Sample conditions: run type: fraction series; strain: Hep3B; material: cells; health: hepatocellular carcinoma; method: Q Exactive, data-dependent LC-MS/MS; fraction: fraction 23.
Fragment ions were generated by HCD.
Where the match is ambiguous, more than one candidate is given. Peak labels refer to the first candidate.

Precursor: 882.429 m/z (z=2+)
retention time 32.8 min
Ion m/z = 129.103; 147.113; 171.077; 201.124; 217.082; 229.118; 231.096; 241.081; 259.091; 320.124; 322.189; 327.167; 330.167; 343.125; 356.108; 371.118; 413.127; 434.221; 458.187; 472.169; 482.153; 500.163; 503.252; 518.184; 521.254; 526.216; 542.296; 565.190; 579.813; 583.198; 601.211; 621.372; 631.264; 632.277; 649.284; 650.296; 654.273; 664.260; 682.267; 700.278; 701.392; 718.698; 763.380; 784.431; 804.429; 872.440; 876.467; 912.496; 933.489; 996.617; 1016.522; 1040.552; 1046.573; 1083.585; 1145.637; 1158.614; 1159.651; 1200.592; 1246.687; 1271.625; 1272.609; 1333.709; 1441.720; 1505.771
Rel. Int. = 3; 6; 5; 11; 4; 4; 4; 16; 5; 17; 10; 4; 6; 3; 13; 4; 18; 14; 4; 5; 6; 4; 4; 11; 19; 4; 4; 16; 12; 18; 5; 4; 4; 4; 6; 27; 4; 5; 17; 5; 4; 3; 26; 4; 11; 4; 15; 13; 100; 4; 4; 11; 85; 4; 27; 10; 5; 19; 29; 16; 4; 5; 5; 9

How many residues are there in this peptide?
It has 17 residues.

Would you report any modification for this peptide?
None.

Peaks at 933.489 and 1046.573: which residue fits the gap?
A difference of 113.084 is observed; it matches leucine or isoleucine (L/I), residue mass 113.084.

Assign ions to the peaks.
- 147.113: y1 +K
- 434.221: y4 +SAE
- 521.254: y5 +S
- 650.296: y6 +E
- 763.380: y7 +L
- 876.467: y8 +L
- 933.489: y9 +G
- 1046.573: y10 +L
- 1145.637: y11 +V
- 1246.687: y12 +T
- 1333.709: y13 +S
- 1505.771: y15 +DG
- 259.091: b2 +EE
- 129.103: y1-H2O
- 330.167: y3-NH3
- 503.252: y5-H2O
- 632.277: y6-H2O
- 241.081: b2-H2O
- 356.108: b3-H2O
- 413.127: b4-H2O
- 500.163: b5-H2O
- 601.211: b6-H2O
- 700.278: b7-H2O
- 231.096: a2
- 201.124: TV internal
- 217.082: ES internal

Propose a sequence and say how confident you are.
EEDGSTVLGLLESSAEK, very high

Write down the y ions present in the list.
y1, y4, y5, y6, y7, y8, y9, y10, y11, y12, y13 and y15.

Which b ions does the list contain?
b2.